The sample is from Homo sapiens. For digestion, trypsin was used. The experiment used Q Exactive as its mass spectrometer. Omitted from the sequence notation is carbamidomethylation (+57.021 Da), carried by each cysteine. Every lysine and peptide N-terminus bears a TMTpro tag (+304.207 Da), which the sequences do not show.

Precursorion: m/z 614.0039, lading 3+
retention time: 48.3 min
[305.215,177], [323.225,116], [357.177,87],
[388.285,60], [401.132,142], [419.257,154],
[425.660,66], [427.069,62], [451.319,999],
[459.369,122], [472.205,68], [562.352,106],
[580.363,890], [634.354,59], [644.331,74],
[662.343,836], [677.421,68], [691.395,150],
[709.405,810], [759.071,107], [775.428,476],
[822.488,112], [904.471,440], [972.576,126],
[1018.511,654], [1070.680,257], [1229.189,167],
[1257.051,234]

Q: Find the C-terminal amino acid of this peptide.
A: K, that is, lysine.

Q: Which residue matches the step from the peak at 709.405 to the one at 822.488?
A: Delta = 113.083; match: leucine or isoleucine (L/I) (residue mass 113.084).

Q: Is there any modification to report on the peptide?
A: None.

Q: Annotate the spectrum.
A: 451.319 is y1+, 580.363 is y2+, 662.343 is b3+, 709.405 is y3+, 1018.511 is b6+, 775.428 is b4+, 904.471 is b5+, 305.215 is whole tag, 419.257 is b1+, 691.395 is y3-H2O+, 822.488 is y4+, 562.352 is y2-H2O+, 357.177 is int. ENL, 644.331 is b3-H2O+

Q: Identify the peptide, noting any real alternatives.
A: NENLENLEEK - 0.99

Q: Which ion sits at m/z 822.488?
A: m/z 822.488, ion y4+, the last 4 residues (LEEK), charge 1+.

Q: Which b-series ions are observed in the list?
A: b1, b3, b4, b5 and b6.

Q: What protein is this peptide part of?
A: Glycoprotein integral membrane protein 1 (GINM1, Q9NU53), residues 95 to 104.